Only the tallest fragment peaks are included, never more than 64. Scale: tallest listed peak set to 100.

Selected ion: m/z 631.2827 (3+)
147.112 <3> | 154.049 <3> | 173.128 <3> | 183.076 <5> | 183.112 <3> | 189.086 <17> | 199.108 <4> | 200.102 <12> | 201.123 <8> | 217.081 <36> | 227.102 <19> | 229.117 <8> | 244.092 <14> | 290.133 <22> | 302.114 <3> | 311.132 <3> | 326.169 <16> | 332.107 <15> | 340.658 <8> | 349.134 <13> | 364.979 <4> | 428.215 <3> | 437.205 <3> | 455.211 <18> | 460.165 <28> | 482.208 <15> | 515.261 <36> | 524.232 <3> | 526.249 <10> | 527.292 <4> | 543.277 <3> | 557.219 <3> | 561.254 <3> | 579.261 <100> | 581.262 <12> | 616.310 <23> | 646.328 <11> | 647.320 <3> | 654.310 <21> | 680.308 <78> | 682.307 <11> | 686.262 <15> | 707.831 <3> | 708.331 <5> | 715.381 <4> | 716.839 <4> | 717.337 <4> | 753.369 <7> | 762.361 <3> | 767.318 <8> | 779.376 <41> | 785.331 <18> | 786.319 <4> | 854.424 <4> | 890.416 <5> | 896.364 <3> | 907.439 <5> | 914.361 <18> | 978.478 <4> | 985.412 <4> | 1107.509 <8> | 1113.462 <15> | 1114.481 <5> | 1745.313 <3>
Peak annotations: 147.112 (y1+ +K), 482.208 (y4+ +GMM[+15.9949]), 579.261 (y5+ +P), 290.133 (y5++), 680.308 (y6+ +T), 340.658 (y6++), 779.376 (y7+ +V), 907.439 (y8+ +Q), 978.478 (y9+ +A), 1107.509 (y10+ +E), 716.839 (y13++ +PEV), 217.081 (b2+ +SE), 332.107 (b3+ +D), 460.165 (b4+ +Q), 557.219 (b5+ +P), 686.262 (b6+ +E), 785.331 (b7+ +V), 914.361 (b8+ +E), 985.412 (b9+ +A), 1113.462 (b10+ +Q), 515.261 (y5-CH4SO+), 616.310 (y6-CH4SO+), 715.381 (y7-CH4SO+), 890.416 (y8-NH3+), 707.831 (y13-H2O++), 708.331 (y13-NH3++), 767.318 (b7-H2O+), 896.364 (b8-H2O+), 189.086 (a2+), 173.128 (VT-CO internal), 183.112 (VT-H2O internal), 199.108 (TP internal), 200.102 (AQ internal), 201.123 (VT internal), 227.102 (PE internal), 229.117 (EV internal), 244.092 (DQ internal), 326.169 (PEV internal), 428.215 (VEAQ internal), 455.211 (PEVE internal), 526.249 (PEVEA internal), 654.310 (PEVEAQ internal), 717.337 (y13++ isotope)
Likeliest peptide: SEDQPEVEAQVTPGMM[+15.9949]K
Posterior probability: 0.55
Could also be: SEDQPEVEAQVTPGM[+15.9949]MK [0.45]
Source protein: Thioredoxin domain-containing protein 3 (NME8, Q8N427); Location: 252-268; Organism: Homo sapiens

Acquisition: This one is from Homo sapiens. enzyme=trypsin. Note that fragmentation was by HCD.